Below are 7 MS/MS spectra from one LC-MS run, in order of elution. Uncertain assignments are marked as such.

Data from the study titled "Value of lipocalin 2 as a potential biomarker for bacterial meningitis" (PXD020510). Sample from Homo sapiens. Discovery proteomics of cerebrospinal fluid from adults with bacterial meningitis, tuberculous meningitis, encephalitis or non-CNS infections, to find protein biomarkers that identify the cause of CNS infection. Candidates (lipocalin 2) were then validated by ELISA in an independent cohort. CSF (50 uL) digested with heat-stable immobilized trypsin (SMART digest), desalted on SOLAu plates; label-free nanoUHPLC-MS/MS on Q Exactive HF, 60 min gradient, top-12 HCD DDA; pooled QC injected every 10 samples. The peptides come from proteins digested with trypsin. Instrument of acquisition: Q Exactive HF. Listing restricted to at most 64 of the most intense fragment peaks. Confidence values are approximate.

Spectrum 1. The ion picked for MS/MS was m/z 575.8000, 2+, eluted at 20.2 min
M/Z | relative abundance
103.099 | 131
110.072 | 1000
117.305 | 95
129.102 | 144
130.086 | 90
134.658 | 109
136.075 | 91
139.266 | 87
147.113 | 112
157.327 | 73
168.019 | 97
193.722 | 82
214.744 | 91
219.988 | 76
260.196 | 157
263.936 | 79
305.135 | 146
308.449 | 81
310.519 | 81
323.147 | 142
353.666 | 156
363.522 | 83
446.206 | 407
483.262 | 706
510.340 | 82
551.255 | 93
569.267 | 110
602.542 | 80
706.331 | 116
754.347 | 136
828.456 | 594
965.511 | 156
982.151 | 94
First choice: GQHGSSSLHIK (very high)
Calculated mass: 1149.5891 Da
Intensity explained: 67%
Backbone bonds with an ion: 6 of 10
Measured neutral mass: 1149.585 Da
Residues whose order the peaks leave open: G1-Q2, G4-S7
Peak labels:
ion	m/z
imm. H	110.07
y1-H2O	129.10
y1-NH3	130.09
y1	147.11
y2	260.20
b3-H2O	305.14
b3	323.15
b9^2+	446.21
y9^2+	483.26
y4	510.34
b8	754.35
y8	828.46
y9	965.51

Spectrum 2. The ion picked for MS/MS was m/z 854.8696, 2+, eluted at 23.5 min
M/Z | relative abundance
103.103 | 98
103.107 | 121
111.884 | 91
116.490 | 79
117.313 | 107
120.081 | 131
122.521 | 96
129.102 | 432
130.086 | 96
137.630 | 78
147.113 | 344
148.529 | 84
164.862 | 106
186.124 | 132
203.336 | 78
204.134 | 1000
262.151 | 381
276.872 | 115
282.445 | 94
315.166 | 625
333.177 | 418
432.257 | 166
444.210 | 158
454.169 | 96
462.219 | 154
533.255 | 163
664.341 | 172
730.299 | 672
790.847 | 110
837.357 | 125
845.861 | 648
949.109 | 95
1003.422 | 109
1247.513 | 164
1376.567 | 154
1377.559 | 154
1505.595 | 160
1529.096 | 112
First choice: M(+15.99)ALDGPEQM(+15.99)ELEEGK (high)
Calculated mass: 1707.7332 Da
Intensity explained: 65%
Backbone bonds with an ion: 6 of 14
Measured neutral mass: 1707.725 Da
Residues whose order the peaks leave open: M1-L3, D4-E7, Q8-L11
Peak labels:
ion	m/z
y1-H2O	129.10
y1-NH3	130.09
y1	147.11
y2-H2O	186.12
y2	204.13
y3-H2O	315.17
y3	333.18
y4-H2O	444.21
y4	462.22
b7	730.30
p-H2O^2+	845.86
b11	1247.51
b12	1376.57
y12	1377.56
b13	1505.60

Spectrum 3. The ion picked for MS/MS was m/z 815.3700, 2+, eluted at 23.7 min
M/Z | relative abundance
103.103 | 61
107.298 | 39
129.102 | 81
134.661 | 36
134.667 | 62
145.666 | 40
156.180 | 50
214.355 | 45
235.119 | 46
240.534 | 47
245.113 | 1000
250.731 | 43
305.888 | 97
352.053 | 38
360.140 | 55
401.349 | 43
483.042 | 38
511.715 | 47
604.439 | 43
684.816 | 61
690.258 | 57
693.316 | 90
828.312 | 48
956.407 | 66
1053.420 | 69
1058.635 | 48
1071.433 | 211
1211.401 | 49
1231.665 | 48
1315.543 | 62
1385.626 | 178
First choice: KSVPHFSDEDKDPE (low)
Measured neutral mass: 1628.725 Da
Peak labels:
ion	m/z
internal PH	235.12
y2	245.11
y3	360.14
b12^2+	693.32
y11	1315.54
b12	1385.63

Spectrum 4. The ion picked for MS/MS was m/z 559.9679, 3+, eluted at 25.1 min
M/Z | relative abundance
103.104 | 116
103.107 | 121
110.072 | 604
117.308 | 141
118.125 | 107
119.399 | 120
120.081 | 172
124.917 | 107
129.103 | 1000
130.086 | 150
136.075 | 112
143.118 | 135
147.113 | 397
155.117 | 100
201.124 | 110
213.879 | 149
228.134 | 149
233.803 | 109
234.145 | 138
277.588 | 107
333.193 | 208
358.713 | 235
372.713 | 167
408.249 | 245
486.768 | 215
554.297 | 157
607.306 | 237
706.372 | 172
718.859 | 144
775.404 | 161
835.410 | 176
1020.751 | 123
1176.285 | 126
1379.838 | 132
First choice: KLDHLHVEVTASNSK (very high)
Calculated mass: 1676.8846 Da
Intensity explained: 58%
Backbone bonds with an ion: 8 of 14
Measured neutral mass: 1676.882 Da
Residues whose order the peaks leave open: D3-H6, T10-N13
Peak labels:
ion	m/z
imm. H	110.07
y1-H2O	129.10
y1-NH3	130.09
y1	147.11
internal VT	201.12
y2	234.15
b6^2+	372.71
b8^2+	486.77
p-NH3^3+	554.30
y6	607.31
y7	706.37
y13^2+	718.86
y14^2+	775.40
y8	835.41

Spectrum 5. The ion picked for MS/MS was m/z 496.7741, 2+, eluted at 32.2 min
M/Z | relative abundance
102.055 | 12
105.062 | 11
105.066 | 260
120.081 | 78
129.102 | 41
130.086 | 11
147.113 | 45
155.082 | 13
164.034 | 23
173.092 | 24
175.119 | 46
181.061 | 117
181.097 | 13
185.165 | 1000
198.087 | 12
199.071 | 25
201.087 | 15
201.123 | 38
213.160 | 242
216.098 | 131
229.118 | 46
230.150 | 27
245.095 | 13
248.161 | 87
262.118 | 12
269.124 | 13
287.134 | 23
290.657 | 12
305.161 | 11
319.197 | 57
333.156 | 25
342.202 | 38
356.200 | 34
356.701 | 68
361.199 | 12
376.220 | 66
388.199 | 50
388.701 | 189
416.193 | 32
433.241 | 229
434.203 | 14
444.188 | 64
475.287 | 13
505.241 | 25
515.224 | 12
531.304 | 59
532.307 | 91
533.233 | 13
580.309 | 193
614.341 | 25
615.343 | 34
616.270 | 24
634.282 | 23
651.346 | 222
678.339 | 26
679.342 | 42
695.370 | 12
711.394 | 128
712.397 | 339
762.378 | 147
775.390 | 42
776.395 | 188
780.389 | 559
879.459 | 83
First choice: LVEAFGGATK (very high)
Calculated mass: 991.5338 Da
Intensity explained: 60%
Backbone bonds with an ion: 9 of 9
Measured neutral mass: 991.534 Da
Residues whose order the peaks leave open: none
Peak labels:
ion	m/z
imm. E	102.06
imm. F	120.08
y1-H2O	129.10
y1-NH3	130.09
y1	147.11
internal AT-H2O	155.08
internal AT	173.09
a2	185.17
internal EA	201.09
internal VE-CO	201.12
b2	213.16
internal VE	229.12
y2-H2O	230.15
y2	248.16
internal FGG	262.12
internal GGAT	287.13
y6^2+	290.66
y3	319.20
internal AFGG	333.16
b3	342.20
y4	376.22
y5	433.24
y6	580.31
y7	651.35
y8-H2O	762.38
y8	780.39
y9	879.46

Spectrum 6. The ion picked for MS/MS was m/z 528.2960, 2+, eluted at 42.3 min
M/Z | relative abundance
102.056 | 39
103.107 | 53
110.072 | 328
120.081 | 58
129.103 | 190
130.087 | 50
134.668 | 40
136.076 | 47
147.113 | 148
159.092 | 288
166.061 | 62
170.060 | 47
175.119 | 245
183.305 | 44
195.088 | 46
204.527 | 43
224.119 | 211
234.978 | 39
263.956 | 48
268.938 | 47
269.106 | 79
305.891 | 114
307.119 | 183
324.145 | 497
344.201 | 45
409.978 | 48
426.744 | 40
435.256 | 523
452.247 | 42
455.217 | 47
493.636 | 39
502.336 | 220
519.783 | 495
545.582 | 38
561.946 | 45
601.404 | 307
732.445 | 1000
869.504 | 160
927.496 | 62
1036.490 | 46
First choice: WHMVLLTR (very high)
Calculated mass: 1054.5746 Da
Intensity explained: 69%
Backbone bonds with an ion: 5 of 7
Measured neutral mass: 1054.577 Da
Residues whose order the peaks leave open: L5-T7
Peak labels:
ion	m/z
imm. H	110.07
imm. W	159.09
y1	175.12
internal HM	269.11
b2	324.15
internal MVL	344.20
y7-NH3^2+	426.74
y7^2+	435.26
y4	502.34
p-NH3^2+	519.78
y5	601.40
y6	732.45
y7	869.50

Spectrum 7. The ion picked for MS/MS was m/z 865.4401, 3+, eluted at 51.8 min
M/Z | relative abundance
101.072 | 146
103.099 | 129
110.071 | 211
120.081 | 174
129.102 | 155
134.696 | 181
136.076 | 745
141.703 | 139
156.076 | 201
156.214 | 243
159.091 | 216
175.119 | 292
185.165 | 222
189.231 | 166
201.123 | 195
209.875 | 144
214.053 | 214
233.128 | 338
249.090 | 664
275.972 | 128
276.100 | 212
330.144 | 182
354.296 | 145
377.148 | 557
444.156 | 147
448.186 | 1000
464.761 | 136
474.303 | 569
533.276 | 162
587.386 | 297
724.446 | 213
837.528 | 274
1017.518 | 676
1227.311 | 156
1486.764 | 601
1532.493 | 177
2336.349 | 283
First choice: TM(+15.99)QALPYSTVGNSNNYLHLSVLR (high)
Calculated mass: 2593.2959 Da
Intensity explained: 62%
Backbone bonds with an ion: 10 of 22
Measured neutral mass: 2593.298 Da
Residues whose order the peaks leave open: T1-M2, P6-V10, G11-Y16, S20-L22
Peak labels:
ion	m/z
imm. Q	101.07
imm. H	110.07
imm. Y	136.08
y1	175.12
internal TV	201.12
b2	249.09
internal M(+15.99)Q	276.10
b3	377.15
b4	448.19
y4	474.30
y5	587.39
y6	724.45
y7	837.53
y18^2+	1017.52
y13	1486.76